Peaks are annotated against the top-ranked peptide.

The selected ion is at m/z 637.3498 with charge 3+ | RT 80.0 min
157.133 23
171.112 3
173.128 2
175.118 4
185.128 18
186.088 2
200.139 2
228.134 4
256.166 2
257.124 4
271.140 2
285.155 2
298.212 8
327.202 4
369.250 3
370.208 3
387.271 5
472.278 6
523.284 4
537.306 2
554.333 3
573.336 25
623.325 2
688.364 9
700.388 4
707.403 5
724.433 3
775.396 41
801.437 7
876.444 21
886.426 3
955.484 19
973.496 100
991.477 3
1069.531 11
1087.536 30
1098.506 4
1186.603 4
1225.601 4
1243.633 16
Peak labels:
157.133	a2
171.112	LG internal
175.118	y1
185.128	b2
186.088	AN internal
200.139	NL-28 internal
228.134	NL internal
256.166	IAA internal
257.124	AAN internal
271.140	GVN internal
285.155	NLG internal
298.212	b3
369.250	b4
370.208	IAAN internal
387.271	y3
537.306	b6-17
554.333	b6
573.336	y5
688.364	y6
707.403	b8-17
724.433	b8
775.396	y7
876.444	y8
955.484	y9-18
973.496	y9
1069.531	y10-18
1087.536	y10
1186.603	y11
1243.633	y12
Interpretation: AIIAANLGVNPTSDGEVIR
P(correct): 99%
Modifications: none
Molecular formula: C82H140N24O28
Theoretical neutral mass: 1909.0269 Da
Bonds covered: 14 of 18
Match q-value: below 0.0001
Residues the ladder does not order: A1-I2, A5-N6, G15-E16, V17-I18

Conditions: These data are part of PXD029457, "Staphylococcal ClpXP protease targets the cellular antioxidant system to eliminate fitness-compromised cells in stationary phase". Sample from Staphylococcus aureus. The proteins underwent trypsin digestion. The experiment used Orbitrap Fusion Lumos as its mass spectrometer.